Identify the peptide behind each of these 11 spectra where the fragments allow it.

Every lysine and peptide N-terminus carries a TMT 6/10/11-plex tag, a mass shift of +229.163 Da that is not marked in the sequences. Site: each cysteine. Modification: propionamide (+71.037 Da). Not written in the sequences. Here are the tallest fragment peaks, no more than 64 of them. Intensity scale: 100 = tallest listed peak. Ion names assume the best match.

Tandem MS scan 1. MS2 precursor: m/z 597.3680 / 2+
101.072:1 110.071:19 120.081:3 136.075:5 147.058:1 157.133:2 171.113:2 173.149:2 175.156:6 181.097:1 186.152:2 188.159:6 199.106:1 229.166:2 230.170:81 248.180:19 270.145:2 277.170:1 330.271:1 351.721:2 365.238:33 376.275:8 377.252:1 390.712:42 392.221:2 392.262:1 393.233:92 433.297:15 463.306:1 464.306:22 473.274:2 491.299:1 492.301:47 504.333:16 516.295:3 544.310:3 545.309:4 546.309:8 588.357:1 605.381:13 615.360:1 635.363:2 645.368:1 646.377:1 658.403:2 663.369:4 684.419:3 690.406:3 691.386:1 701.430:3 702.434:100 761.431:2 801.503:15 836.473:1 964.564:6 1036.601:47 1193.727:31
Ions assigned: 376.275 [y1 +K]; 433.297 [y2 +G]; 504.333 [y3 +A]; 605.381 [y4 +T]; 702.434 [y5 +P]; 351.721 [y5(2+)]; 801.503 [y6 +V]; 393.233 [b1 +Y]; 492.301 [b2 +V]; 690.406 [b4 +PT]; 761.431 [b5 +A]; 684.419 [y5-18]; 365.238 [a1]; 464.306 [a2]; 588.357 [prec-18(2+)]; 1193.727 [prec]; 171.113 [internal PT-28]; 181.097 [internal PT-18]; 199.106 [internal PT]; 270.145 [internal PTA]; 136.075 [Y immonium]; 230.170 [tag ion]
Match: YVPTAGK - 0.99
Cleavages seen: 6 of 6
Measured neutral mass: 1192.721 Da
Stretches of unproven order: none

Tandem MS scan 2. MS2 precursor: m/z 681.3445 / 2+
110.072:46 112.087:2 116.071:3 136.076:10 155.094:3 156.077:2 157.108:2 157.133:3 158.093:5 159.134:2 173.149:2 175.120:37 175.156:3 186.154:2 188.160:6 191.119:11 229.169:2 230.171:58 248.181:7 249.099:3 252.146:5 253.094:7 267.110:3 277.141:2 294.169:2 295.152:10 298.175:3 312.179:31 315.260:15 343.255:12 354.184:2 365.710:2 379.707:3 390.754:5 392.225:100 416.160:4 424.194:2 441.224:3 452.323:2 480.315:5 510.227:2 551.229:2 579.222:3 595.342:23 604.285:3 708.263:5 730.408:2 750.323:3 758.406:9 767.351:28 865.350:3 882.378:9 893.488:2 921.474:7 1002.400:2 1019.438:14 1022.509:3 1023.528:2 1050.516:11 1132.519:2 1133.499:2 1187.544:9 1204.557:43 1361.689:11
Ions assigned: 175.120 [y1 +R]; 312.179 [y2 +H]; 441.224 [y3 +E]; 604.285 [y4 +Y]; 767.351 [y5 +Y]; 882.378 [y6 +D]; 1019.438 [y7 +H]; 510.227 [y7(2+)]; 343.255 [b1 +I]; 480.315 [b2 +H]; 595.342 [b3 +D]; 758.406 [b4 +Y]; 379.707 [b4(2+)]; 921.474 [b5 +Y]; 1050.516 [b6 +E]; 157.108 [y1-18]; 158.093 [y1-17]; 294.169 [y2-18]; 295.152 [y2-17]; 424.194 [y3-17]; 750.323 [y5-17]; 865.350 [y6-17]; 315.260 [a1]; 452.323 [a2]; 730.408 [a4]; 1361.689 [prec]; 249.099 [internal EH-18]; 253.094 [internal HD]; 267.110 [internal EH]; 416.160 [internal HDY]; 579.222 [internal HDYY]; 110.072 [H immonium]; 112.087 [R-17 immonium]; 136.076 [Y immonium]; 230.171 [tag ion]
Match: IHDYYEHR - 0.99
Cleavages seen: 7 of 7
Measured neutral mass: 1360.674 Da
Stretches of unproven order: none

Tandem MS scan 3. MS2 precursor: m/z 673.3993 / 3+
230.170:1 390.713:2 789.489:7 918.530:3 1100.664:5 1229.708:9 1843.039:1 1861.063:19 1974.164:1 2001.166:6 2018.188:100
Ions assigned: 1100.664 [y7]; 1229.708 [y8 +E]; 789.489 [b3 +SKD]; 918.530 [b4 +E]; 2018.188 [prec]; 230.170 [tag ion]
Match: SKDEPQRETLK - 0.60
Measured neutral mass: 2017.176 Da

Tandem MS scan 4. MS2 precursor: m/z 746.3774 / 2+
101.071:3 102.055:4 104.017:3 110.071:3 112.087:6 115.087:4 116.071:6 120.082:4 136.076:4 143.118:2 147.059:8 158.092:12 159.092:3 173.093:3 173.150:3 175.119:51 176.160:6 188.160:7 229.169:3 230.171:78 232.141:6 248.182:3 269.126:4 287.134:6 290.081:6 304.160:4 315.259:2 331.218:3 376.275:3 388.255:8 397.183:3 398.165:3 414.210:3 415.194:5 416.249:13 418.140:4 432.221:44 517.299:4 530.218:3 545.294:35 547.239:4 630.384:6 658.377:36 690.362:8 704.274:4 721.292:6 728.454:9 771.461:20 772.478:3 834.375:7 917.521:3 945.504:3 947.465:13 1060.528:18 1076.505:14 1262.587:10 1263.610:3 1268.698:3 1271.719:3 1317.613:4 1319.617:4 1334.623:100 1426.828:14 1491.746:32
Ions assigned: 175.119 [y1 +R]; 304.160 [y2 +E]; 432.221 [y3 +Q]; 547.239 [y4 +D]; 721.292 [y5 +C]; 834.375 [y6 +I]; 947.465 [y7 +L]; 1076.505 [y8 +E]; 416.249 [b1 +W]; 545.294 [b2 +E]; 658.377 [b3 +L]; 771.461 [b4 +I]; 945.504 [b5 +C]; 1060.528 [b6 +D]; 1317.613 [b8 +QE]; 158.092 [y1-17]; 287.134 [y2-17]; 414.210 [y3-18]; 415.194 [y3-17]; 530.218 [y4-17]; 704.274 [y5-17]; 388.255 [a1]; 517.299 [a2]; 630.384 [a3]; 1491.746 [prec]; 290.081 [internal CD]; 418.140 [internal CDQ]; 101.071 [Q immonium]; 102.055 [E immonium]; 112.087 [R-17 immonium]; 159.092 [W immonium]; 230.171 [tag ion]
Match: WELICDQER - 0.99
Cleavages seen: 8 of 8
Measured neutral mass: 1490.740 Da
Stretches of unproven order: none

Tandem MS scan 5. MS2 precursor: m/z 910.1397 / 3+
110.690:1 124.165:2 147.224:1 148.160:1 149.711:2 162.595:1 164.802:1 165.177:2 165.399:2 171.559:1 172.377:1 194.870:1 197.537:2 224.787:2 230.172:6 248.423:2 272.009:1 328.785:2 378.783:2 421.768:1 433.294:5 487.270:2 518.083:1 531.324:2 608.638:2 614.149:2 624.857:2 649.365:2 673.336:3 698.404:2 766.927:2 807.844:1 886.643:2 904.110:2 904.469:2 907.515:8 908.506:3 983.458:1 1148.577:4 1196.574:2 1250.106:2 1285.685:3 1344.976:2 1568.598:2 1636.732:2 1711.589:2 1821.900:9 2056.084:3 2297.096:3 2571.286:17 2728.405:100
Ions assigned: 433.294 [y2 +GK]; 907.515 [y6]; 698.404 [y8(2+) +MK]; 766.927 [y9(2+) +H]; 2056.084 [y13]; 487.270 [b2 +EQ]; 673.336 [b4 +AD]; 1821.900 [b11]; 1148.577 [b15(2+)]; 904.469 [prec-17(3+)]; 2728.405 [prec]; 230.172 [tag ion]
Match: EQADYCVSHMKPYVDGK - 0.90
Cleavages seen: 6 of 16
Measured neutral mass: 2727.397 Da
Stretches of unproven order: E1-Q2, A3-D4, Y5-S8, M10-K11, P12-D15, G16-K17

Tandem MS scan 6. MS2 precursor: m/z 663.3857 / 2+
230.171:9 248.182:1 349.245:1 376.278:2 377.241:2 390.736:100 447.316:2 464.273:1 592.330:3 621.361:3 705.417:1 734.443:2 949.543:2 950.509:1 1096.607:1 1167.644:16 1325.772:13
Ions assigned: 376.278 [y1 +K]; 447.316 [y2 +A]; 621.361 [y3 +C]; 734.443 [y4 +I]; 949.543 [y6 +SQ]; 377.241 [b1 +F]; 464.273 [b2 +S]; 592.330 [b3 +Q]; 705.417 [b4 +I]; 950.509 [b6 +CA]; 349.245 [a1]; 1325.772 [prec]; 230.171 [tag ion]
Match: FSQICAK - 0.90
Cleavages seen: 6 of 6
Measured neutral mass: 1324.757 Da
Stretches of unproven order: none

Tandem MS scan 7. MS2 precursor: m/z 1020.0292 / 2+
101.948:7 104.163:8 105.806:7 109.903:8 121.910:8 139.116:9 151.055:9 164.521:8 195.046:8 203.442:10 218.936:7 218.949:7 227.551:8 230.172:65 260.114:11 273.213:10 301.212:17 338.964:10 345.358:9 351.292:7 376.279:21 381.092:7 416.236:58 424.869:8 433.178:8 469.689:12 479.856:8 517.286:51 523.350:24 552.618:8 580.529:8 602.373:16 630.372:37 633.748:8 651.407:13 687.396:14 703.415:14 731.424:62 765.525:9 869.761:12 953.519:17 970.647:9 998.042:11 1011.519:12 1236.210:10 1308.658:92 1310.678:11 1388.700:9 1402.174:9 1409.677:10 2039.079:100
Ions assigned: 376.279 [y1 +K]; 523.350 [y2 +F]; 651.407 [y3 +Q]; 953.519 [y5 +CQ]; 1308.658 [y8 +PEE]; 301.212 [b1 +A]; 416.236 [b2 +D]; 517.286 [b3 +T]; 630.372 [b4 +L]; 731.424 [b5 +T]; 273.213 [a1]; 602.373 [a4]; 1011.519 [prec-17(2+)]; 2039.079 [prec]; 230.172 [tag ion]
Match: ADTLTPEECQQFK - 0.99
Cleavages seen: 9 of 12
Measured neutral mass: 2038.044 Da
Stretches of unproven order: P6-E8, C9-Q10

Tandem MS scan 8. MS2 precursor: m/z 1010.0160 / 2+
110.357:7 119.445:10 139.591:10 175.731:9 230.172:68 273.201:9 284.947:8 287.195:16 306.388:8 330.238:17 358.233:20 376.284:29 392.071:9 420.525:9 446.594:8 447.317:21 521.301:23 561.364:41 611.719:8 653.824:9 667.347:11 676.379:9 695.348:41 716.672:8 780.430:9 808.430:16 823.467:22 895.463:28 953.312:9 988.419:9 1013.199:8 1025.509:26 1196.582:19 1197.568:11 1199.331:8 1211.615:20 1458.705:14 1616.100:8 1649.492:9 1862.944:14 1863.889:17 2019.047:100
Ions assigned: 376.284 [y1 +K]; 447.317 [y2 +A]; 561.364 [y3 +N]; 676.379 [y4 +D]; 823.467 [y5 +F]; 1025.509 [y7 +SD]; 1211.615 [y9 +SV]; 287.195 [b1 +G]; 358.233 [b2 +A]; 521.301 [b3 +Y]; 695.348 [b4 +C]; 808.430 [b5 +L]; 895.463 [b6 +S]; 1196.582 [b9 +VSD]; 1458.705 [b11 +FD]; 330.238 [a2]; 667.347 [a4]; 780.430 [a5]; 2019.047 [prec]; 230.172 [tag ion]
Match: GAYCLSVSDFDNAK - 0.99
Cleavages seen: 12 of 13
Measured neutral mass: 2018.017 Da
Stretches of unproven order: S8-D9

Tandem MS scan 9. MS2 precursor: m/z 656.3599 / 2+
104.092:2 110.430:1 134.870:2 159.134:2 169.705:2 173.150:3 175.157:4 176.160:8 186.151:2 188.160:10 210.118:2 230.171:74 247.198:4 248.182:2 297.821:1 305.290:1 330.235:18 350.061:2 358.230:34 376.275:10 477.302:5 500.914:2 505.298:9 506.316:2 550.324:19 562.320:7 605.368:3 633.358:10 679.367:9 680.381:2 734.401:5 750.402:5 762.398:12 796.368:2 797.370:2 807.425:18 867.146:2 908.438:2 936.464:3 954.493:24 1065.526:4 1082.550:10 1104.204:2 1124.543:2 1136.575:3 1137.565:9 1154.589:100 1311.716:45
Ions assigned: 376.275 [y1 +K]; 550.324 [y2 +C]; 679.367 [y3 +E]; 750.402 [y4 +A]; 807.425 [y5 +G]; 954.493 [y6 +F]; 358.230 [b1 +Q]; 505.298 [b2 +F]; 562.320 [b3 +G]; 633.358 [b4 +A]; 762.398 [b5 +E]; 330.235 [a1]; 477.302 [a2]; 734.401 [a5]; 1311.716 [prec]; 230.171 [tag ion]
Match: QFGAECK - 0.99
Cleavages seen: 6 of 6
Measured neutral mass: 1310.705 Da
Stretches of unproven order: none

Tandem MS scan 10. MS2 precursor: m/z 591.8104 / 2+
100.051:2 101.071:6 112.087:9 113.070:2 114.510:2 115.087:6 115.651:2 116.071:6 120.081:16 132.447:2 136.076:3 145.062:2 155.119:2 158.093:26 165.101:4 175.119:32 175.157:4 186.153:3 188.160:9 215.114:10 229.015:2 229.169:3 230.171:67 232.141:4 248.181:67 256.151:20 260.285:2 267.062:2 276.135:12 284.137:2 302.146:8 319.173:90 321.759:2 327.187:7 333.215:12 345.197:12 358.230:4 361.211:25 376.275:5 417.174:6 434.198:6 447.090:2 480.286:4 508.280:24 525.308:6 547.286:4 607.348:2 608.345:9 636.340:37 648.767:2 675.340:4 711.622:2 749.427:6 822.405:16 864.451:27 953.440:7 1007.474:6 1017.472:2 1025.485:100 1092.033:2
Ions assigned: 175.119 [y1 +R]; 232.141 [y2 +G]; 319.173 [y3 +S]; 434.198 [y4 +D]; 547.286 [y5 +I]; 675.340 [y6 +Q]; 822.405 [y7 +F]; 361.211 [b1 +M]; 508.280 [b2 +F]; 636.340 [b3 +Q]; 749.427 [b4 +I]; 864.451 [b5 +D]; 158.093 [y1-17]; 215.114 [y2-17]; 302.146 [y3-17]; 417.174 [y4-17]; 333.215 [a1]; 480.286 [a2]; 608.345 [a3]; 145.062 [internal SG]; 276.135 [internal FQ]; 101.071 [Q immonium]; 112.087 [R-17 immonium]; 120.081 [F immonium]; 230.171 [tag ion]
Match: MFQIDSGR - 0.99
Cleavages seen: 7 of 7
Measured neutral mass: 1181.606 Da
Stretches of unproven order: none

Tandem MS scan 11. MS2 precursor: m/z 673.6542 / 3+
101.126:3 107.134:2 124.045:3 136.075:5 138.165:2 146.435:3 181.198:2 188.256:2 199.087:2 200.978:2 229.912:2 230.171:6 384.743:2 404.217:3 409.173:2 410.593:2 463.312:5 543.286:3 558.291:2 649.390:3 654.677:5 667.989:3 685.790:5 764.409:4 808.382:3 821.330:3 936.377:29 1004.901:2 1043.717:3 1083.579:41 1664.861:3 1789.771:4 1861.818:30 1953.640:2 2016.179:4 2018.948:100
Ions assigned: 463.312 [y2 +SK]; 649.390 [y3 +W]; 764.409 [y4 +D]; 1083.579 [y6 +YR]; 808.382 [y11(2+)]; 404.217 [b1 +C]; 936.377 [b6]; 685.790 [b9(2+) +YRD]; 667.989 [prec-17(3+)]; 2018.948 [prec]; 136.075 [Y immonium]; 230.171 [tag ion]
Match: CCGGEDYRDWSK - 0.90
Cleavages seen: 5 of 11
Measured neutral mass: 2017.941 Da
Stretches of unproven order: C2-D6, Y7-R8, S11-K12

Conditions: Sampled organism(s): Mus musculus. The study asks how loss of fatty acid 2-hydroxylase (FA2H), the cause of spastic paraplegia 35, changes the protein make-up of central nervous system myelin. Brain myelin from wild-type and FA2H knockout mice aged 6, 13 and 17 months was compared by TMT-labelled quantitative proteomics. enzyme=trypsin. Instrument = LTQ Orbitrap Velos. The software merged each recognised isotope cluster into one peak at charge 1.